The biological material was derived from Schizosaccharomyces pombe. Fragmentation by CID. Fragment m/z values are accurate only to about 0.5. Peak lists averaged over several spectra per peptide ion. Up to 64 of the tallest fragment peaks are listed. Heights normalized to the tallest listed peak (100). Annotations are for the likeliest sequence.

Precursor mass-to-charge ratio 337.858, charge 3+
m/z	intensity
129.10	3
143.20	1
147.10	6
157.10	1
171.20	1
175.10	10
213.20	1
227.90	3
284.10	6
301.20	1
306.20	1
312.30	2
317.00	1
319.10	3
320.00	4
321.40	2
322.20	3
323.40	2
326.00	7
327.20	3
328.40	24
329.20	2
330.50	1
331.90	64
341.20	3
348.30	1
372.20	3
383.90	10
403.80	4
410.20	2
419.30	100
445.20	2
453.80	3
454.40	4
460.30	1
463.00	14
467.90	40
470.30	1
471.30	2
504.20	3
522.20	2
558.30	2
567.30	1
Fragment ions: y3 +GHK (341.20), y7²⁺ (383.90), y8²⁺ +A (419.30), y9²⁺ +S (463.00), b2 +SS (175.10), y1-H2O (129.10), prec-H2O³⁺ (331.90)
Peptide: SSAAQILGHK 0.99
Calculated mass: 1010.5509 Da | Bonds covered: 4 of 9 | Source protein: Uncharacterized protein C19F5.03 (SPBC19F5.03, O60162) | Residues: 68-77